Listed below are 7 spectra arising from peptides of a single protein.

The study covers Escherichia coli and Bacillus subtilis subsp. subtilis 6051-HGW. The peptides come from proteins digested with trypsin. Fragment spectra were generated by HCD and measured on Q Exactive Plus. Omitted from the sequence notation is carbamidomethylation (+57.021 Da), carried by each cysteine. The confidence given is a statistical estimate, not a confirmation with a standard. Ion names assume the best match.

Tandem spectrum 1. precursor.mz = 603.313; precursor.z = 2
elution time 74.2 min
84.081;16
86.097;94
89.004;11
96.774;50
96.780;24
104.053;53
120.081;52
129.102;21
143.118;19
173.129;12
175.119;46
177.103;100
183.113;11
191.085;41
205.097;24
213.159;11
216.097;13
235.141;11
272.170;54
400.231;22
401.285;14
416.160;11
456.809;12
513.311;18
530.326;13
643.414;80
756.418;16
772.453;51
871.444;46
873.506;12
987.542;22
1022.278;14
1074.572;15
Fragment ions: 175.119 [y1+]; 401.285 [y3+]; 530.326 [y4+]; 643.414 [y5+]; 772.453 [y6+]; 873.506 [y7+]; 987.542 [y8+]; 1074.572 [y9+]; 416.160 [b4-H2O+]; 191.085 [a2+]; 216.097 [int. NT]; 86.097 [imm L/I]; 104.053 [imm M]
Potential peptides:
#1 MSNTELELLR (prob. 99%)

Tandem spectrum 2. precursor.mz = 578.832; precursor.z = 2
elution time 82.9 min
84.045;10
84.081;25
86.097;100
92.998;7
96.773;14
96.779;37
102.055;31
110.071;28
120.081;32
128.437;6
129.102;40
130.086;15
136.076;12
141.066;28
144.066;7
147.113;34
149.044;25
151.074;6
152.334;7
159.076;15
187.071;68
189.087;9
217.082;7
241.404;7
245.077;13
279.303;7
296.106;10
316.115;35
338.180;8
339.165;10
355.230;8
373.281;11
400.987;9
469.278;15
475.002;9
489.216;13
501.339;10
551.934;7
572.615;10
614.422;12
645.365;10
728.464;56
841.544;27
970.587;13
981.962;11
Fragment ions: 147.113 [y1+]; 373.281 [y3+]; 501.339 [y4+]; 614.422 [y5+]; 728.464 [y6+]; 841.544 [y7+]; 970.587 [y8+]; 187.071 [b2+]; 316.115 [b3+]; 129.102 [y1-H2O+]; 130.086 [y1-NH3+]; 159.076 [a2+]; 217.082 [int. DE-CO]; 245.077 [int. DE]; 355.230 [int. LQI]; 469.278 [int. LNLQ]; 84.045 [imm E-H2O]; 84.081 [imm K-NH3]; 86.097 [imm L/I]; 102.055 [imm E]
Potential peptides:
#1 ADELNLQILK (prob. 99%)

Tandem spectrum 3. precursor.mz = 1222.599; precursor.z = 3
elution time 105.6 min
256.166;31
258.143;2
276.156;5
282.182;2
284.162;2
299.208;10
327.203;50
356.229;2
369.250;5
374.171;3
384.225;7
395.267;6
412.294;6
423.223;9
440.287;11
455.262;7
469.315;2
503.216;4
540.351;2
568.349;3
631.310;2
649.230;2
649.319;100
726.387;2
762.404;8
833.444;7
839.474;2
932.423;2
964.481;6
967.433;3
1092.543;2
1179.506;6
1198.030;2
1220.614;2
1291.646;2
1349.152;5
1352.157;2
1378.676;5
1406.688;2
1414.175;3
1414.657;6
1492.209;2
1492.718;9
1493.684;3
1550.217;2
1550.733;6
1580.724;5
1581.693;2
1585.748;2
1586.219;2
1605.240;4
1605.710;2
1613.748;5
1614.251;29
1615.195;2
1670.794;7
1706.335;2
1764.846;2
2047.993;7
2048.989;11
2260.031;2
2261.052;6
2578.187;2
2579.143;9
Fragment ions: 276.156 [y2+]; 423.223 [y3+]; 649.319 [y5+]; 762.404 [y6+]; 833.444 [y7+]; 964.481 [y8+]; 1092.543 [y9+]; 1220.614 [y10+]; 1291.646 [y11+]; 1378.676 [y12+]; 1493.684 [y13+]; 1580.724 [y14+]; 1764.846 [y16+]; 2047.993 [y19+]; 1414.175 [y26++]; 1492.209 [y28++]; 1613.748 [y31++]; 256.166 [b3+]; 327.203 [b4+]; 440.287 [b5+]; 568.349 [b7+]; 839.474 [b10+]; 1406.688 [b15+]; 258.143 [y2-H2O+]; 631.310 [y5-H2O+]; 1605.240 [y31-NH3++]; 299.208 [a4+]; 412.294 [a5+]; 540.351 [a7+]; 282.182 [int. AIP]; 284.162 [int. PSV]; 369.250 [int. ALAI]; 374.171 [int. PEF]; 503.216 [int. PEFE]; 2048.989 [y19+ iso1]
Potential peptides:
#1 AALAIGADGVMAEVHPDPSVALSDSAQQMAIPEFEK (prob. 99%)

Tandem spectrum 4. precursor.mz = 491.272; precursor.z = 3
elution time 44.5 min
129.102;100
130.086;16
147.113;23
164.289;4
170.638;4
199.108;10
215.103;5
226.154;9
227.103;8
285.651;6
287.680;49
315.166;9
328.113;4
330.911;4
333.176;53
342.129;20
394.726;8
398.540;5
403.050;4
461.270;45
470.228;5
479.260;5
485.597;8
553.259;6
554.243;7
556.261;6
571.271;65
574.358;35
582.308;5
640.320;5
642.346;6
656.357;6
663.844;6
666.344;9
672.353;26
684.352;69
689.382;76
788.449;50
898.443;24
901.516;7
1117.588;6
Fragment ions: 147.113 [y1+]; 333.176 [y3+]; 461.270 [y4+]; 574.358 [y5+]; 287.680 [y5++]; 689.382 [y6+]; 788.449 [y7+]; 394.726 [y7++]; 672.353 [y12++]; 226.154 [b2+]; 470.228 [b4+]; 571.271 [b5+]; 684.352 [b6+]; 898.443 [b8+]; 129.102 [y1-H2O+]; 130.086 [y1-NH3+]; 315.166 [y3-H2O+]; 663.844 [y12-NH3++]; 227.103 [b4-NH3++]; 553.259 [b5-H2O+]; 554.243 [b5-NH3+]; 666.344 [b6-H2O+]; 656.357 [a6+]; 485.597 [parent-NH3+++]; 215.103 [int. VD]; 342.129 [int. PED]; 556.261 [int. PEDTI]
Potential peptides:
#1 KPEDTIVDIKGEK (prob. 99%)

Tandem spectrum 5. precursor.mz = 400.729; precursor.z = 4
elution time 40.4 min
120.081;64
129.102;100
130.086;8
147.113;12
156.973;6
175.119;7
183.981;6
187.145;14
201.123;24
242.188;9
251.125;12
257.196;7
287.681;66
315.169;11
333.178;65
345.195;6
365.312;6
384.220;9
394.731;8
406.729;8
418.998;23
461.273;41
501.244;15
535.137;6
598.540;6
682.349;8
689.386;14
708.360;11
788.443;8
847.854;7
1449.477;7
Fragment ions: 147.113 [y1+]; 333.178 [y3+]; 461.273 [y4+]; 287.681 [y5++]; 689.386 [y6+]; 345.195 [y6++]; 788.443 [y7+]; 394.731 [y7++]; 257.196 [b2+]; 129.102 [b2++]; 406.729 [b7++]; 130.086 [y1-NH3+]; 315.169 [y3-H2O+]; 682.349 [b6-NH3+]; 242.188 [int. IK]
Potential peptides:
#1 KKPEDTIVDIKGEK (prob. 99%)

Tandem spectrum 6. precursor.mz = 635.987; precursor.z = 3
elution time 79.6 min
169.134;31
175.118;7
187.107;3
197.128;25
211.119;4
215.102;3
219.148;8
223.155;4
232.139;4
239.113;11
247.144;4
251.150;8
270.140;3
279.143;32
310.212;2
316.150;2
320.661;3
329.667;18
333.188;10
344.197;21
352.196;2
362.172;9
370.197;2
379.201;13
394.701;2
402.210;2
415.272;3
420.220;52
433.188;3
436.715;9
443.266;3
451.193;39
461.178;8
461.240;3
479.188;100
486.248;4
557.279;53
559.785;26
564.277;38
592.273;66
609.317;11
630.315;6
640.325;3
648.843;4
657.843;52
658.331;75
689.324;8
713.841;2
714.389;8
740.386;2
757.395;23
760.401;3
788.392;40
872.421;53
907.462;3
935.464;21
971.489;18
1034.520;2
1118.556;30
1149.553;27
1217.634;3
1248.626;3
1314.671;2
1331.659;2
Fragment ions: 175.118 [y1+]; 232.139 [y2+]; 333.188 [y3+]; 420.220 [y4+]; 557.279 [y5+]; 279.143 [y5++]; 658.331 [y6+]; 329.667 [y6++]; 757.395 [y7+]; 379.201 [y7++]; 872.421 [y8+]; 436.715 [y8++]; 971.489 [y9+]; 486.248 [y9++]; 1118.556 [y10+]; 559.785 [y10++]; 1217.634 [y11+]; 609.317 [y11++]; 1314.671 [y12+]; 657.843 [y12++]; 714.389 [y13++]; 479.188 [b4+]; 592.273 [b5+]; 689.324 [b6+]; 788.392 [b7+]; 394.701 [b7++]; 935.464 [b8+]; 1034.520 [b9+]; 1149.553 [b10+]; 1248.626 [b11+]; 402.210 [y4-H2O+]; 270.140 [y5-H2O++]; 320.661 [y6-H2O++]; 370.197 [y7-H2O++]; 648.843 [y12-H2O++]; 461.178 [b4-H2O+]; 1331.659 [b12-H2O+]; 451.193 [a4+]; 564.277 [a5+]; 760.401 [a7+]; 907.462 [a8+]; 630.315 [parent-NH3+++]; 169.134 [int. PV-CO]; 187.107 [int. VD-CO]; 197.128 [int. PV]; 211.119 [int. TH-CO]; 215.102 [int. VD]; 219.148 [int. VF-CO]; 223.155 [int. HL-CO]; 239.113 [int. TH]; 247.144 [int. VF]; 251.150 [int. HL]; 310.212 [int. LPV]; 316.150 [int. DVT]; 344.197 [int. PVF]; 352.196 [int. THL]; 362.172 [int. FVD]; 443.266 [int. PVFV]; 461.240 [int. VFVD]
Potential peptides:
#1 (-17.03)-QETHLPVFVDVTHSTGR (prob. 99%)

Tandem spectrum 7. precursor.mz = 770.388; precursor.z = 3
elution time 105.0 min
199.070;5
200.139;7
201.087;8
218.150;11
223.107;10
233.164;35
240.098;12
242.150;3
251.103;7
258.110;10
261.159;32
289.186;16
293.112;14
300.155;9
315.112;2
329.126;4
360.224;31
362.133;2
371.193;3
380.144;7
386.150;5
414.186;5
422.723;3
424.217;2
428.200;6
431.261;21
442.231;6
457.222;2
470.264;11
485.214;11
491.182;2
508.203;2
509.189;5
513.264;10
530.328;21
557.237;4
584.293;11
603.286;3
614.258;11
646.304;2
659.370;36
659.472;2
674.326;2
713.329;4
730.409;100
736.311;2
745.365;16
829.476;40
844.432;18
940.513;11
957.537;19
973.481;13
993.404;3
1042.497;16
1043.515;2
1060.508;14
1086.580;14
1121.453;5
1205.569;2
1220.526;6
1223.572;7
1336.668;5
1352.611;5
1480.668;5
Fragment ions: 218.150 [y2+]; 289.186 [y3+]; 431.261 [y5+]; 530.328 [y6+]; 659.370 [y7+]; 730.409 [y8+]; 829.476 [y9+]; 957.537 [y10+]; 1086.580 [y11+]; 1336.668 [y13+]; 261.159 [b2+]; 360.224 [b3+]; 674.326 [b6+]; 745.365 [b7+]; 844.432 [b8+]; 973.481 [b9+]; 1060.508 [b10+]; 1223.572 [b11+]; 1352.611 [b12+]; 1480.668 [b13+]; 200.139 [y2-H2O+]; 940.513 [y10-NH3+]; 470.264 [y10-H2O++]; 1042.497 [b10-H2O+]; 1205.569 [b11-H2O+]; 233.164 [a2+]; 201.087 [int. AE]; 223.107 [int. SY-CO]; 242.150 [int. VAA]; 251.103 [int. SY]; 293.112 [int. YE]; 300.155 [int. AVE]; 315.112 [int. GPC]; 329.126 [int. PCA]; 362.133 [int. ESY-H2O]; 371.193 [int. AEVA]; 380.144 [int. ESY]; 386.150 [int. GPCA]; 508.203 [int. SYEQ]; 509.189 [int. ESYE]; 557.237 [int. PCAVE]
Potential peptides:
#1 FIVGPCAVESYEQVAEVAAAAK (prob. 99%)

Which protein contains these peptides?
Protein AroA(G) (aroA, P39912, Bacillus subtilis).

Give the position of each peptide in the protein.
MSNTELELLR (1-10), ADELNLQILK (13-22), KKPEDTIVDIKGEK (100-113), KPEDTIVDIKGEK (101-113), FIVGPCAVESYEQVAEVAAAAK (121-142), QETHLPVFVDVTHSTGR (284-300), AALAIGADGVMAEVHPDPSVALSDSAQQMAIPEFEK (310-345).

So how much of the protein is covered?
They cover 109 of 358 residues (30%).